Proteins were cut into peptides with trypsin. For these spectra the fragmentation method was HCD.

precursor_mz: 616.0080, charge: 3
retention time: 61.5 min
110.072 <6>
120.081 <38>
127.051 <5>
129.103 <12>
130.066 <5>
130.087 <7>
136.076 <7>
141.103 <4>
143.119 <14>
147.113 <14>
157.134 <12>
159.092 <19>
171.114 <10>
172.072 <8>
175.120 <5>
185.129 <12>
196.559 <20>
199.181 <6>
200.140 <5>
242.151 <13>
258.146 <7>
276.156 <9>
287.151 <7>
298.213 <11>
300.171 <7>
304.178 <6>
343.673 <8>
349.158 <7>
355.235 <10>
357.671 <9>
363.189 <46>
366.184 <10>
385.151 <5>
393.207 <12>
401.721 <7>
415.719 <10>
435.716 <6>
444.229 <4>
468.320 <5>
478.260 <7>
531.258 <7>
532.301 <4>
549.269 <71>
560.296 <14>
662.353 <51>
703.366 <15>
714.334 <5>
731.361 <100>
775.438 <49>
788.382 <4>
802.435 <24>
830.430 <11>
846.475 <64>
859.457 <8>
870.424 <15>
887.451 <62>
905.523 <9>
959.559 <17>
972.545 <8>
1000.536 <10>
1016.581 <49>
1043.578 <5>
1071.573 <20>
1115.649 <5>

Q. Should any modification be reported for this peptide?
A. No, there is none to report.

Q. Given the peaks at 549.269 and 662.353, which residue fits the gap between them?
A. Gap: 113.084 | Match: leucine or isoleucine (L/I) | Residue mass: 113.084

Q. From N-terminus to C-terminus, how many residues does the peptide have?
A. A total of 17 residues.

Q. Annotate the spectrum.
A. 147.113 = y1 +K, 276.156 = y2 +E, 363.189 = y3 +S, 549.269 = y4 +W, 662.353 = y5 +L, 775.438 = y6 +L, 846.475 = y7 +A, 959.559 = y8 +L, 1016.581 = y9 +G, 1115.649 = y10 +V, 304.178 = b2 +FR, 560.296 = b5 +AGQ, 731.361 = b7 +GN, 366.184 = b7++, 830.430 = b8 +V, 415.719 = b8++, 887.451 = b9 +G, 444.229 = b9++, 1000.536 = b10 +L, 1071.573 = b11 +A, 129.103 = y1-H2O, 130.087 = y1-NH3, 258.146 = y2-H2O, 531.258 = y4-H2O, 287.151 = b2-NH3, 714.334 = b7-NH3, 357.671 = b7-NH3++, 870.424 = b9-NH3, 435.716 = b9-NH3++, 532.301 = a5, 703.366 = a7, 802.435 = a8, 859.457 = a9, 972.545 = a10, 1043.578 = a11, 143.119 = int(GL-CO), 157.134 = int(LA-CO), 171.114 = int(GL), 172.072 = int(GN), 185.129 = int(LA), 242.151 = int(GLA), 298.213 = int(LAL), 300.171 = int(LW), 355.235 = int(GLAL), 120.081 = immonium F, 159.092 = immonium W

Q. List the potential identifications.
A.
* FRAGQGNVGLALLWSEK (confident)

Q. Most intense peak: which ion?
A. The m/z 731.361 peak is b7, meaning the first 7 residues (FRAGQGN), charge 1+.

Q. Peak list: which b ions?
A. b2, b5, b7, b8, b9, b10 and b11.

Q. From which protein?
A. Iron-sulfur cluster assembly factor IBA57, mitochondrial (IBA57, Q5T440), residues 310 to 326.